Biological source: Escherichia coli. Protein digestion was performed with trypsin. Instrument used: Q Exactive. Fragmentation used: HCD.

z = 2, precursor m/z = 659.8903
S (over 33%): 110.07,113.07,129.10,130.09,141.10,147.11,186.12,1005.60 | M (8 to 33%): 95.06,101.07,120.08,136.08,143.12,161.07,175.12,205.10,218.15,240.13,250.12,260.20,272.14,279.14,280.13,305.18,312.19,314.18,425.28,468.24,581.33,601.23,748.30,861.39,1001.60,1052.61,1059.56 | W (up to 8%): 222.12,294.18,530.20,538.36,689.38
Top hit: [Carbamidomethyl]-KQPLTLLYSAK
Match confidence: about even, 55%
Other possibilities: K[Carbamidomethyl]QPLTLLYSAK [less likely, 35%]
Localization is not certain.
Source protein: Uncharacterized protein YeaO (yeaO, P76243) | Location: 88-98 | Observed mass: 1317.766 Da
Ion assignments, taking the likeliest candidate: {"101.07": "imm(Q)", "129.10": "y1-H2O", "130.09": "y1-NH3", "136.08": "imm(Y)", "147.11": "y1", "186.12": "b1", "218.15": "y2", "294.18": "internal-PLT-H2O", "305.18": "y3", "312.19": "internal-PLT", "314.18": "b2", "425.28": "internal-PLTL", "468.24": "y4", "538.36": "internal-PLTLL", "581.33": "y5", "1005.60": "y9"}